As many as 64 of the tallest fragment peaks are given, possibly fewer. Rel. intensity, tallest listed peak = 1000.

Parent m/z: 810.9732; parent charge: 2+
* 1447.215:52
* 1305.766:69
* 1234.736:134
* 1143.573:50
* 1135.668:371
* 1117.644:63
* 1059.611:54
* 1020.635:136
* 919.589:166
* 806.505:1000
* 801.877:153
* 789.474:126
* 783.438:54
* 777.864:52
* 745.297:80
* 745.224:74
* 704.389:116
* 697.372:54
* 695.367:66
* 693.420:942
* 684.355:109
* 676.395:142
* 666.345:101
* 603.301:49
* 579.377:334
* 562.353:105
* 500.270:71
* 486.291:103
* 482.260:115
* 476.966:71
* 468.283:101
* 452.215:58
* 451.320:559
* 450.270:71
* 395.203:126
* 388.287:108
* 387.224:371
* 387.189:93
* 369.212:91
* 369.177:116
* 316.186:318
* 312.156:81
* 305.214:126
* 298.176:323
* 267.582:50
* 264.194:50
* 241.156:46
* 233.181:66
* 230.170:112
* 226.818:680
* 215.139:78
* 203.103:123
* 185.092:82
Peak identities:
m/z 451.32: y1
m/z 579.38: y2
m/z 693.42: y3
m/z 806.51: y4
m/z 919.59: y5
m/z 1020.64: y6
m/z 1135.67: y7
m/z 1234.74: y8
m/z 1305.77: y9
m/z 203.10: b2
m/z 316.19: b3
m/z 387.22: b4
m/z 486.29: b5
m/z 562.35: y2-17
m/z 676.40: y3-17
m/z 789.47: y4-17
m/z 1117.64: y7-18
m/z 185.09: b2-18
m/z 298.18: b3-18
m/z 369.21: b4-18
m/z 468.28: b5-18
m/z 684.36: b7-18
m/z 215.14: int(TI)
m/z 387.19: int(AVDT)
m/z 305.21: intact tag
Best match: TTIAVDTIINQK(tmtpro), probability 90%
Mods: a TMTpro tag on K12
Calculated mass: 1619.9419 Da
Bond coverage: 10 of 11
Protein match: ATP synthase subunit alpha (atpA, Q6MGM5)
Stretches of unproven order: none

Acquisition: Protease for the digest: trypsin. Spectrometer: Orbitrap Fusion Lumos.